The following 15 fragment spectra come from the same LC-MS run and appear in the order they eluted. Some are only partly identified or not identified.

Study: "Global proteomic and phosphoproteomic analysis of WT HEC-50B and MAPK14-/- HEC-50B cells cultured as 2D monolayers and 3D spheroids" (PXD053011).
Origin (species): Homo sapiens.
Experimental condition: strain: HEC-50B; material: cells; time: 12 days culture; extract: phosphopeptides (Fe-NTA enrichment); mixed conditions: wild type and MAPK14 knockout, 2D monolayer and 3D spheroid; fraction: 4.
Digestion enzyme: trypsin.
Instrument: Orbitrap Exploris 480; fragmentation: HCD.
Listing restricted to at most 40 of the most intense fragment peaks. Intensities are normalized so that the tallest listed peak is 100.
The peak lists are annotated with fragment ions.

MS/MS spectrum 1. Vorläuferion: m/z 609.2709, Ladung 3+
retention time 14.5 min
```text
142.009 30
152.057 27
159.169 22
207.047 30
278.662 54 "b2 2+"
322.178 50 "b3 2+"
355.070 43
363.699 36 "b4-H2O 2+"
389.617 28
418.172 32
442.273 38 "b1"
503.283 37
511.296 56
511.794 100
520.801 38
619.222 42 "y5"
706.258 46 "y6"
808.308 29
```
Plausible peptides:
1. (+304.21)-HNSTTSSTSSGGY(+79.97)R (85%)
Precursor mass error: -3.0 ppm
Source protein: Abl interactor 1 (ABI1, Q8IZP0)

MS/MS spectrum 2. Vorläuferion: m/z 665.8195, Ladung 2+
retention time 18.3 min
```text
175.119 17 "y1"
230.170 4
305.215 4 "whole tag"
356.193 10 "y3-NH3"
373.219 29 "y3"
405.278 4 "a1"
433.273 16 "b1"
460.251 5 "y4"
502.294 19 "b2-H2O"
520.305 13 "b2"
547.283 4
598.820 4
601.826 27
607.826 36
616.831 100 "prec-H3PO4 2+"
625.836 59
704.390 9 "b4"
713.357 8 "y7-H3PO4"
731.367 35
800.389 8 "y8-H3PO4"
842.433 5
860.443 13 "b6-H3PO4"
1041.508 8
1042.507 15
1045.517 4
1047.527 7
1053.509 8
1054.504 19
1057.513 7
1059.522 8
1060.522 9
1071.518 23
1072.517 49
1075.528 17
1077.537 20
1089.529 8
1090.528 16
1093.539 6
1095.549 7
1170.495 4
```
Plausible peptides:
1. (+304.21)-QSPSS(+79.97)SPTR (45%)
2. (+304.21)-QS(+79.97)PSSSPTR (40%)
3. (+304.21)-QSPSSS(+79.97)PTR (10%)
4. (+304.21)-QSPS(+79.97)SSPTR (5%)
Positional isomers that this scan does not fully resolve.
Source protein: Choline-phosphate cytidylyltransferase A (PCYT1A, P49585)

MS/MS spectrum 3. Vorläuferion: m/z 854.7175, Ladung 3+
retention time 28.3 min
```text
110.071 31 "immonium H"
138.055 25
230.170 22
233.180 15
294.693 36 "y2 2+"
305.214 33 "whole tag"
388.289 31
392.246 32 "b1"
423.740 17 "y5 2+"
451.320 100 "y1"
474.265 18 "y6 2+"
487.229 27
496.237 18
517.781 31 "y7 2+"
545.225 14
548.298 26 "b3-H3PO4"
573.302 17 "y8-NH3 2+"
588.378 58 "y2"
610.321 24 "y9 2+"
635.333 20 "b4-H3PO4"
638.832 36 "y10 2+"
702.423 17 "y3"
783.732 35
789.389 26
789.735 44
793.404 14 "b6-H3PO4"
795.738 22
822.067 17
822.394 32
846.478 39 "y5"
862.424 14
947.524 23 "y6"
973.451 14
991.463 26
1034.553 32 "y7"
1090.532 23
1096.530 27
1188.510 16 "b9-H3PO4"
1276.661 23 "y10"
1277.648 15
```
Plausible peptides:
1. (+304.21)-SSS(+79.97)STGS(+79.97)EVGGQSTGSNHK(+304.21) (35%)
2. (+304.21)-SS(+79.97)SSTGS(+79.97)EVGGQSTGSNHK(+304.21) (20%)
3. (+304.21)-SSSS(+79.97)TGS(+79.97)EVGGQSTGSNHK(+304.21) (20%)
4. (+304.21)-SSSST(+79.97)GS(+79.97)EVGGQSTGSNHK(+304.21) (10%)
Positional isomers that this scan does not fully resolve.
Source protein: Trinucleotide repeat-containing gene 6B protein (TNRC6B, Q9UPQ9)

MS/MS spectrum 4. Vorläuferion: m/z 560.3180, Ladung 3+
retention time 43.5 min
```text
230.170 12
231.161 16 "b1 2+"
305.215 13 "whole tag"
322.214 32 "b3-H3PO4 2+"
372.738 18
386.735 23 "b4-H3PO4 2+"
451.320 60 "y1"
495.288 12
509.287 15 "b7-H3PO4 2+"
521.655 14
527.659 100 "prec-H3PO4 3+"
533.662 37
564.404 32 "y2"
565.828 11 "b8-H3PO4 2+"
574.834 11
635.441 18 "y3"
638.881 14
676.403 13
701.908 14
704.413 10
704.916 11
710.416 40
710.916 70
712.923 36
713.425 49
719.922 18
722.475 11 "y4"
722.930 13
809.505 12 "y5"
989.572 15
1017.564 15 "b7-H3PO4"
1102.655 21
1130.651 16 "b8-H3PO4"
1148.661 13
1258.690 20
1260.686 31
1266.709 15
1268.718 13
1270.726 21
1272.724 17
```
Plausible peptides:
1. (+304.21)-RLS(+79.97)ESSALK(+304.21) (99%)
Precursor mass error: +0.6 ppm
Source protein: ATPase WRNIP1 (WRNIP1, Q96S55)

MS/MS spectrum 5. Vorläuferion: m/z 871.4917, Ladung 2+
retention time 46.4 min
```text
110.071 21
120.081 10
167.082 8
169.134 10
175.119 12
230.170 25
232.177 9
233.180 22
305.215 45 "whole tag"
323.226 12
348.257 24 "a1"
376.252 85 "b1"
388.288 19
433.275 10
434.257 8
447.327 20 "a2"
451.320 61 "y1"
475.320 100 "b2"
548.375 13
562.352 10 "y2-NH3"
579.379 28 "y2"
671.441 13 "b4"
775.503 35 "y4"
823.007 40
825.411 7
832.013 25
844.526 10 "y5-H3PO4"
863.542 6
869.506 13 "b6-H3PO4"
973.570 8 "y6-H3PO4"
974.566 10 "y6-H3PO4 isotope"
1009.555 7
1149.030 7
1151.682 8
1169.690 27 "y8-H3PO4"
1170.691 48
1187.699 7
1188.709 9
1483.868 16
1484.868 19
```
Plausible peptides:
1. (+304.21)-AVPVES(+79.97)PVQK(+304.21) (99%)
Precursor mass error: +0.9 ppm
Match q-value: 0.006
Source protein: Adenosine 3'-phospho 5'-phosphosulfate transporter 1 (SLC35B2, Q8TB61)

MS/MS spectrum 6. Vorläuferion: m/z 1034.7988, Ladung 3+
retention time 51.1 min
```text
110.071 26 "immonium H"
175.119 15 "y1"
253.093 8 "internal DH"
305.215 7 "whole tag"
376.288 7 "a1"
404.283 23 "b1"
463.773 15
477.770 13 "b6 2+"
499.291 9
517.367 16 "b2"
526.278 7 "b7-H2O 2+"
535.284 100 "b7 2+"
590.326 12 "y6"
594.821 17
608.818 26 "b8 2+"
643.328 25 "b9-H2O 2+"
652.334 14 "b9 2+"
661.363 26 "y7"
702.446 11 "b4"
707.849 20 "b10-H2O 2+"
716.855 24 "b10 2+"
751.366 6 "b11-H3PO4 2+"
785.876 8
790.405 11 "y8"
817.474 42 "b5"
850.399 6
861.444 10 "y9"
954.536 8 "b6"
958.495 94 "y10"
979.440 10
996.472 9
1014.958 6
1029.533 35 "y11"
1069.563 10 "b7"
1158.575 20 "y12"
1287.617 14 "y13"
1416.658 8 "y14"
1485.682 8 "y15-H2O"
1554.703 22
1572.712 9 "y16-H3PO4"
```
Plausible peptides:
1. (+304.21)-VIGQDHDFSES(+79.97)SEEEAPAEASSGALR (60%)
2. (+304.21)-VIGQDHDFSESS(+79.97)EEEAPAEASSGALR (25%)
3. (+304.21)-VIGQDHDFS(+79.97)ESSEEEAPAEASSGALR (15%)
Positional isomers that this scan does not fully resolve.
Source protein: Nuclear autoantigen Sp-100 (SP100, P23497)

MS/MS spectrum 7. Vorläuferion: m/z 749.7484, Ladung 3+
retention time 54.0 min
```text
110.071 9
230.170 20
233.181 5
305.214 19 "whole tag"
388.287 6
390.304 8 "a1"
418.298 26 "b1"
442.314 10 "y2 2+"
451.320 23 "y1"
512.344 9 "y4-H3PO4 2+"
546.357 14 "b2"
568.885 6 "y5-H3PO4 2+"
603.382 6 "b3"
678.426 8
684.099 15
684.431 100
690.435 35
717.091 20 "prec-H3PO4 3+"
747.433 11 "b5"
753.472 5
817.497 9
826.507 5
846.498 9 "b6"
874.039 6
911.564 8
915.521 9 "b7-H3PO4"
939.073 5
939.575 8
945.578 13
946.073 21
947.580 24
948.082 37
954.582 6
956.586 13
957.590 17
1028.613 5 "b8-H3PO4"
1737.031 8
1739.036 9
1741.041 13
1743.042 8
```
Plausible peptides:
1. (+304.21)-LQGSGVS(+79.97)LAS(+79.97)K(+304.21)K(+304.21) (99%)
Precursor mass error: -1.1 ppm
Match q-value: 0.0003
Source protein: Neuroblast differentiation-associated protein AHNAK (AHNAK, Q09666)

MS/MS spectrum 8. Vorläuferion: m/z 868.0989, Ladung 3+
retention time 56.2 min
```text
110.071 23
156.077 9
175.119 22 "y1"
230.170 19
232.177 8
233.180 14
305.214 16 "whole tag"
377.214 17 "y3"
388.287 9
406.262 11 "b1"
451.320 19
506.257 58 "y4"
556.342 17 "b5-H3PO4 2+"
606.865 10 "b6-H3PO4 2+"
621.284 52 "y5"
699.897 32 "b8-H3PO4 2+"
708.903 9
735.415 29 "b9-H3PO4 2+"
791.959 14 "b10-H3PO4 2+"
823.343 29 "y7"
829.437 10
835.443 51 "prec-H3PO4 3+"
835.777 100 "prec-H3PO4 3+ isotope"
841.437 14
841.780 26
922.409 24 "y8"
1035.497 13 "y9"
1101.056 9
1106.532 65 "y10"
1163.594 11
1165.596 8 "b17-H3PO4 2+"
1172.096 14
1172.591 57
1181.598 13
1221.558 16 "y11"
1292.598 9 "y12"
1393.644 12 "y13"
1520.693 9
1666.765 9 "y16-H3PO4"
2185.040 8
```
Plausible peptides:
1. (+304.21)-TK(+304.21)FGS(+79.97)TADALVSDDETTR (95%)
Precursor mass error: -2.8 ppm
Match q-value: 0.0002
Source protein: Transport and Golgi organization protein 1 homolog (MIA3, Q5JRA6)

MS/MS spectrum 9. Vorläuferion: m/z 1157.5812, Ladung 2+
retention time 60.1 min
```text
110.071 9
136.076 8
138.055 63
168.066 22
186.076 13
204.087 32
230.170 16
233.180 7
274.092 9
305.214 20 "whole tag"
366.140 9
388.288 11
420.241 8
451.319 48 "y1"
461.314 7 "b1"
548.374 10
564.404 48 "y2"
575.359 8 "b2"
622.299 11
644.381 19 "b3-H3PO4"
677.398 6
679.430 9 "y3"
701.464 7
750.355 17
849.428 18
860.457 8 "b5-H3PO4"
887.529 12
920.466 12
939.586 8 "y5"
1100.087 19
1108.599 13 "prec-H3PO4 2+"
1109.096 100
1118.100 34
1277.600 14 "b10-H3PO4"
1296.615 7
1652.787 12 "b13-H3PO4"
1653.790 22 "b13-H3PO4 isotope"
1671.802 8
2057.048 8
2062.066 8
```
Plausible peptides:
1. (+304.21)-RNS(+79.97)SEASSGDFLDLK(+304.21) (98%)
Precursor mass error: -0.9 ppm
Source protein: Jupiter microtubule associated homolog 1 (JPT1, Q9UK76)

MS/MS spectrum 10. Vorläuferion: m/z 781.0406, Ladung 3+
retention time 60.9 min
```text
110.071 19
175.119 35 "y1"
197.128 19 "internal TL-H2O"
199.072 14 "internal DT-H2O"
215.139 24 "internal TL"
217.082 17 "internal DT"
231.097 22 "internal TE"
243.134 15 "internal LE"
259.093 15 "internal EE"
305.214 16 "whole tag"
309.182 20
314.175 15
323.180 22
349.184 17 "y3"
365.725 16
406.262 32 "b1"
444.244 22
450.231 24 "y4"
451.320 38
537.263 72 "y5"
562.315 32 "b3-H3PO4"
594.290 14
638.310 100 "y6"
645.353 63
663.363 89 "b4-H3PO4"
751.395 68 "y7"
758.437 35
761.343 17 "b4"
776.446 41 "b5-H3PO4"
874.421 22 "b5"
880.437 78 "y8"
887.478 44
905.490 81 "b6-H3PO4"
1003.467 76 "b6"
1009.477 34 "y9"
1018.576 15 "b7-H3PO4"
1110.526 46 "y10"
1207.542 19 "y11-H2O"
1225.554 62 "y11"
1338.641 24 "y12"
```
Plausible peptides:
1. (+304.21)-TS(+79.97)STLEIDTEELTSTSSR (60%)
2. (+304.21)-TSS(+79.97)TLEIDTEELTSTSSR (35%)
Positional isomers that this scan does not fully resolve.
Source protein: E3 ubiquitin-protein ligase HECW2 (HECW2, Q9P2P5)

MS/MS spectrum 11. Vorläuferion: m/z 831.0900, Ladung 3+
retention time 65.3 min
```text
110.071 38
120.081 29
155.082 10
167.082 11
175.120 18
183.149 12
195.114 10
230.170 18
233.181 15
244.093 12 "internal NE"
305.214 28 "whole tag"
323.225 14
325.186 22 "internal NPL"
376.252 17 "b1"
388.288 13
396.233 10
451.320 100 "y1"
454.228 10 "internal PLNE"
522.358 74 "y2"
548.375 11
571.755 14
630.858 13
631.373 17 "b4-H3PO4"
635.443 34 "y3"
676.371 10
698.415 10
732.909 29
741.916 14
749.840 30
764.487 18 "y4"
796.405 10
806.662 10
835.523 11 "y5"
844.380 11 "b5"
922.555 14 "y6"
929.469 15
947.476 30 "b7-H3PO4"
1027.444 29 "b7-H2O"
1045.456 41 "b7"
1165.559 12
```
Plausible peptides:
1. (+304.21)-ASS(+79.97)VDSNPLNEASAELAK(+304.21) (60%)
2. (+304.21)-AS(+79.97)SVDSNPLNEASAELAK(+304.21) (40%)
Positional isomers that this scan does not fully resolve.
Source protein: Protein Shroom4 (SHROOM4, Q9ULL8)

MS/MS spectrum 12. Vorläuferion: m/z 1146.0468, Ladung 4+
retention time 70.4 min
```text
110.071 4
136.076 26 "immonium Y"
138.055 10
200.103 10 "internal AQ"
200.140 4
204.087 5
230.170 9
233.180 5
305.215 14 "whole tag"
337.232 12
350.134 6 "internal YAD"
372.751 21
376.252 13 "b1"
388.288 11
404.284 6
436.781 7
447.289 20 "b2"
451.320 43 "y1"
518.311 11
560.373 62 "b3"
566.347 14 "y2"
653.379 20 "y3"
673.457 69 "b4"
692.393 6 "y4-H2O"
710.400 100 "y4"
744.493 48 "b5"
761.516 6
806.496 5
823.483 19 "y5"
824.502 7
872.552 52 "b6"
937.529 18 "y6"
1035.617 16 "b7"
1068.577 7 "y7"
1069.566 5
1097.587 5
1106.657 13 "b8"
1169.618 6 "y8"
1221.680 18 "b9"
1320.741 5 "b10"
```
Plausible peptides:
1. (+304.21)-AALLAQYADVTDEEDEADEK(+304.21)DDS(+79.97)GATTMNIGSDK(+304.21) (50%)
2. (+304.21)-AALLAQYADVT(+79.97)DEEDEADEK(+304.21)DDSGATTMNIGSDK(+304.21) (25%)
3. (+304.21)-AALLAQYADVTDEEDEADEK(+304.21)DDSGAT(+79.97)TMNIGSDK(+304.21) (20%)
Positional isomers that this scan does not fully resolve.
Source protein: Coiled-coil domain-containing protein 43 (CCDC43, Q96MW1)

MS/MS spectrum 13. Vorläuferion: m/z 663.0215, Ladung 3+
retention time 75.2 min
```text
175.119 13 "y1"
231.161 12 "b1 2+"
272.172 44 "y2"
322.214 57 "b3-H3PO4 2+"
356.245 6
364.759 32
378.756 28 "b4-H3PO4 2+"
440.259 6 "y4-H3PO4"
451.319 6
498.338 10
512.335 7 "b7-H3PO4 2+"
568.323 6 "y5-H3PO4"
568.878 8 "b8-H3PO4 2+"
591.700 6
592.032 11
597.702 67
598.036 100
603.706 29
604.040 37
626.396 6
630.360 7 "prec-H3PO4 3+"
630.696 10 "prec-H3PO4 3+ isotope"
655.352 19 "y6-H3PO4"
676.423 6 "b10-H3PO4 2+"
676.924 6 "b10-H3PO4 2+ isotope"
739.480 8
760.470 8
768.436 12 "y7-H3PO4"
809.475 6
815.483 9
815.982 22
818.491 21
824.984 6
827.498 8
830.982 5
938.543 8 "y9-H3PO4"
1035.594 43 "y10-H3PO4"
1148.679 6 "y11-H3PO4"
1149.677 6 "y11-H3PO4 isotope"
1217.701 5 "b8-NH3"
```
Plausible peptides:
1. (+304.21)-RLS(+79.97)LPGLLSQVS(+79.97)PR (99%)
Precursor mass error: +1.9 ppm
Source protein: Alsin (ALS2, Q96Q42)

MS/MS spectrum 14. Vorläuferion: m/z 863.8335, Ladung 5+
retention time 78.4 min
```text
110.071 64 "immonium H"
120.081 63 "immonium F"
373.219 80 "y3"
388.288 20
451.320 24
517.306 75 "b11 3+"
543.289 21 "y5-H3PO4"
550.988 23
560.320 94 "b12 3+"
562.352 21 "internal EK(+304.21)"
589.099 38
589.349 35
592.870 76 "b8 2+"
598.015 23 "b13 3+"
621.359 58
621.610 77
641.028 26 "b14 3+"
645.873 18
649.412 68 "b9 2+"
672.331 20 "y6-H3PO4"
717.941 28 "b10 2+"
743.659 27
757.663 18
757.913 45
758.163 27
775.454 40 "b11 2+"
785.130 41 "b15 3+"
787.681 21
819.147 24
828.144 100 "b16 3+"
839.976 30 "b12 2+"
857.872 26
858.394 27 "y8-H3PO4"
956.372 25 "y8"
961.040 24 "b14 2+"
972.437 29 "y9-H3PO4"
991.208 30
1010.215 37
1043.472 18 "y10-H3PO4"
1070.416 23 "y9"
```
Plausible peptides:
1. (+304.21)-LLRPSLAELHDELEK(+304.21)EPFEDGFANGEEST(+79.97)PTR (70%)
2. (+304.21)-LLRPSLAELHDELEK(+304.21)EPFEDGFANGEES(+79.97)TPTR (20%)
Positional isomers that this scan does not fully resolve.
Source protein: Solute carrier family 12 member 2 (SLC12A2, P55011)

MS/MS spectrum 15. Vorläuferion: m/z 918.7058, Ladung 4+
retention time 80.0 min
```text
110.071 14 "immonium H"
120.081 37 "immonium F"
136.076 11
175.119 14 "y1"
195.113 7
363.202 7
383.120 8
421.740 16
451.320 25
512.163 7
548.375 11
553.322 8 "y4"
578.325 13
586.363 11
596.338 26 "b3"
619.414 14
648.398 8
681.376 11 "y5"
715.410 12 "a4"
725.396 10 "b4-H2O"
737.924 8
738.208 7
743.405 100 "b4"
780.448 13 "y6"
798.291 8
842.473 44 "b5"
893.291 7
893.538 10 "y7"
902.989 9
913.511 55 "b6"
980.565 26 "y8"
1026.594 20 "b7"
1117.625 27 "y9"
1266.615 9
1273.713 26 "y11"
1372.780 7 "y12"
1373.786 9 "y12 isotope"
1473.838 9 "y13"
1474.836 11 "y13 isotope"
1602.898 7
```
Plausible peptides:
1. (+304.21)-GFSFVAITS(+79.97)DDESQAMQTVGVHSIVQQLHR (45%)
2. (+304.21)-GFSFVAITSDDES(+79.97)QAMQTVGVHSIVQQLHR (35%)
3. (+304.21)-GFSFVAIT(+79.97)SDDESQAMQTVGVHSIVQQLHR (15%)
Positional isomers that this scan does not fully resolve.
Source protein: Ribosomal protein S6 kinase alpha-3 (RPS6KA3, P51812)